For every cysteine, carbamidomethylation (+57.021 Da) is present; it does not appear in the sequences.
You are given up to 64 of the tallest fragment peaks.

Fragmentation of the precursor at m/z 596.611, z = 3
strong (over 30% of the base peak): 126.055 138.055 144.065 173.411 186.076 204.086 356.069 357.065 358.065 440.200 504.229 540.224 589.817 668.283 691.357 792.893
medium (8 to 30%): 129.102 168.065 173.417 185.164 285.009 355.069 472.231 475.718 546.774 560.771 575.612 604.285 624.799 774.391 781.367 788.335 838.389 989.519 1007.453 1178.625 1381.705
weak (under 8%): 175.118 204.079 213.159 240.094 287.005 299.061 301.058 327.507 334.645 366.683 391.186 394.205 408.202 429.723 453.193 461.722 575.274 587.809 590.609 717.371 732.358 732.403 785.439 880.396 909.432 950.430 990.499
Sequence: VLHHMGGM(+15.99)AGLQSM(+15.99)MR, probability 50% / VLHHMGGM(+15.99)AGLQSMM(+15.99)R, probability 45%
Localization is not certain.
Protein's organism: Homo sapiens | Measured neutral mass: 1786.811 Da
Peak labels (top candidate):
- 175.12: y(1)
- 185.16: a(2)
- 213.16: b(2)
- 334.65: y(5)^2
- 366.68: b(7)^2
- 391.19: y(6)^2
- 440.20: b(8)^2
- 453.19: y(3)
- 475.72: b(9)^2
- 504.23: b(10)^2
- 540.22: y(4)
- 560.77: b(11)^2
- 575.27: p-64^3
- 590.61: p-18^3
- 604.29: y(5)-64
- 624.80: b(12)^2
- 668.28: y(5)
- 717.37: y(6)-64
- 732.36: b(7)
- 774.39: y(7)-64
- 781.37: y(6)
- 788.34: y(14)^2
- 838.39: y(7)
- 909.43: y(8)
- 950.43: b(9)
- 1007.45: b(10)

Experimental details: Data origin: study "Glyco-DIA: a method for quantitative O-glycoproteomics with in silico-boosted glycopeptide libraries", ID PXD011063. Taxon: Homo sapiens. Experimental condition: material: cells; extract: tryptic digest, VVA lectin enrichment (Tn glycopeptides). Cleaved with trypsin. The fragmentation method was HCD, and the measurements were made on Orbitrap Fusion.